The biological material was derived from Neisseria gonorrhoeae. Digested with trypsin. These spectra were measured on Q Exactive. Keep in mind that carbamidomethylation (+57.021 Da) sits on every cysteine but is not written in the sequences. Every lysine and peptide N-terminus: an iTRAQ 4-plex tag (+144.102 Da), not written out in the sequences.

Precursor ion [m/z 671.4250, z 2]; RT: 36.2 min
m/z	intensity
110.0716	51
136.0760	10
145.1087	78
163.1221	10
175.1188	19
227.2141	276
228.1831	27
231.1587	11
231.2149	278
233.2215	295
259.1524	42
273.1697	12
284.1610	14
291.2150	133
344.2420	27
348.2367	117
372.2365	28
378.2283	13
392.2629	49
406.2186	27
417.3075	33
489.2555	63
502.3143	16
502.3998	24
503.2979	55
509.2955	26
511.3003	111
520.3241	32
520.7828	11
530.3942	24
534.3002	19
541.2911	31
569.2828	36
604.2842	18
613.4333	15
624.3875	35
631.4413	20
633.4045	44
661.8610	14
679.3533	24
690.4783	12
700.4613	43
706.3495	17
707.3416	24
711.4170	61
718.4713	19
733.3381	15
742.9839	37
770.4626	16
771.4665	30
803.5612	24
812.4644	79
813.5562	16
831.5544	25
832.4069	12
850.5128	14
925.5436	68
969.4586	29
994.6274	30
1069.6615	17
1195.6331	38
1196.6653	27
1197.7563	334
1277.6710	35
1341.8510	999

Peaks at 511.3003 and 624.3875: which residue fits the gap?
Gap of 113.0872 observed, consistent with residue mass 113.0841 for leucine or isoleucine (L/I).

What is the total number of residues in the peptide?
Number of residues: 8.

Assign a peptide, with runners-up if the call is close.
1) KITSLYGK [firm]

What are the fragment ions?
136.0760 = Y immonium; 145.1087 = cleaved tag; 291.2150 = y1; 348.2367 = y2; 417.3075 = b1; 502.3998 = a2; 511.3003 = y3; 530.3942 = b2; 613.4333 = b3-H2O; 624.3875 = y4; 631.4413 = b3; 690.4783 = a4; 700.4613 = b4-H2O; 711.4170 = y5; 718.4713 = b4; 803.5612 = a5; 812.4644 = y6; 831.5544 = b5; 925.5436 = y7; 994.6274 = b6; 1341.8510 = precursor
Probably co-isolated: NFYHIQTK (2+, m/z 669.87): 392.2629 = y2; 406.2186 = b2; 520.3241 = y3; 569.2828 = b3; 633.4045 = y4; 770.4626 = y5